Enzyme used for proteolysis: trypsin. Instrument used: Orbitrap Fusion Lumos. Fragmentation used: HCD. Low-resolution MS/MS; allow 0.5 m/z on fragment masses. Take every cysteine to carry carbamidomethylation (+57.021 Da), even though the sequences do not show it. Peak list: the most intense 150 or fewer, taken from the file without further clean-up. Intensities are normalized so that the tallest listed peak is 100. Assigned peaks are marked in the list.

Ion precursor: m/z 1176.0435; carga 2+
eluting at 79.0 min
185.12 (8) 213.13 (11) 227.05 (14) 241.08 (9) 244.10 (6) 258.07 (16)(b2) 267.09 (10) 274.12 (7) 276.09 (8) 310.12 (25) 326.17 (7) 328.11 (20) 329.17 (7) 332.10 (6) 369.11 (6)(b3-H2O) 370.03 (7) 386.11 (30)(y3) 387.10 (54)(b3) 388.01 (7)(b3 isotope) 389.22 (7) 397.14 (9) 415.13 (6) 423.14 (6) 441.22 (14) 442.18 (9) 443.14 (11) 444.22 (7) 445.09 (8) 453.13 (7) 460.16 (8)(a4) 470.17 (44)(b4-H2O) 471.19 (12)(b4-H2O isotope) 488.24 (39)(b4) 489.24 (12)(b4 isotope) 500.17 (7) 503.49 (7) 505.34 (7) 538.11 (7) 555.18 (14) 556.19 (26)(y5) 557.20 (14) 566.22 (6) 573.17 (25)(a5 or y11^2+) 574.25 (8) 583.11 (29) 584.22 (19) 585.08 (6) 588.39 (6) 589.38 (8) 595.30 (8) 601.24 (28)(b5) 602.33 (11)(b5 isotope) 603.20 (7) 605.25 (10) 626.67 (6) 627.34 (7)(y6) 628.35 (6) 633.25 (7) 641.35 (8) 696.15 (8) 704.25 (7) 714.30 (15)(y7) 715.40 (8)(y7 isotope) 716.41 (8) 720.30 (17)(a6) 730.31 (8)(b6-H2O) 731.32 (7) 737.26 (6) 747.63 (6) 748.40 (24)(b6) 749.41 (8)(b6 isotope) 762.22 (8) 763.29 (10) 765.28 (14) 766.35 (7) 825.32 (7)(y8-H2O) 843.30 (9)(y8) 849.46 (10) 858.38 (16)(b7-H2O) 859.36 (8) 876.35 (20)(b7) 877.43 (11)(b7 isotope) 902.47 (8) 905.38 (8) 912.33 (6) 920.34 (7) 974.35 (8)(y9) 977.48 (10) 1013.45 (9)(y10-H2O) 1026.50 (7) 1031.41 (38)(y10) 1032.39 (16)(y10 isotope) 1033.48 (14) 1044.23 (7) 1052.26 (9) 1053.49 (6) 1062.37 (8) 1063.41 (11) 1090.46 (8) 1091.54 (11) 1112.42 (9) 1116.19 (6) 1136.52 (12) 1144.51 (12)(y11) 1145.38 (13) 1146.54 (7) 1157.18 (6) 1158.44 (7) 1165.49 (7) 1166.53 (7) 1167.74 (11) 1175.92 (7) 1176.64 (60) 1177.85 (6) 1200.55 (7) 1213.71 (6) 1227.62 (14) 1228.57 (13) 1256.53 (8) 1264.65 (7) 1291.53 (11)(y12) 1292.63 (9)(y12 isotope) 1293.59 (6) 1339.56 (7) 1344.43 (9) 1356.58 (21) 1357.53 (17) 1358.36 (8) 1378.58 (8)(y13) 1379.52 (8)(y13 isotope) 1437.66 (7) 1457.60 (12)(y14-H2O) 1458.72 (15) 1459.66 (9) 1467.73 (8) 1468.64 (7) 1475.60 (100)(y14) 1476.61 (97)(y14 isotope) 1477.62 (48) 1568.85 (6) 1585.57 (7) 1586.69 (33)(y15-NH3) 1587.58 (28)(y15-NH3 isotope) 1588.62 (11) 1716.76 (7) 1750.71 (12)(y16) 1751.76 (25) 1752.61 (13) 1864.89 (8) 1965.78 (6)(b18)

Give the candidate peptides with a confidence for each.
1. CPETLFQPSFIGMESAGIHET, 99%

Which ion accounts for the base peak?
The m/z 1475.60 peak is y14, meaning the last 14 residues (PSFIGMESAGIHET), charge 1+.

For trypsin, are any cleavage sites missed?
No, none.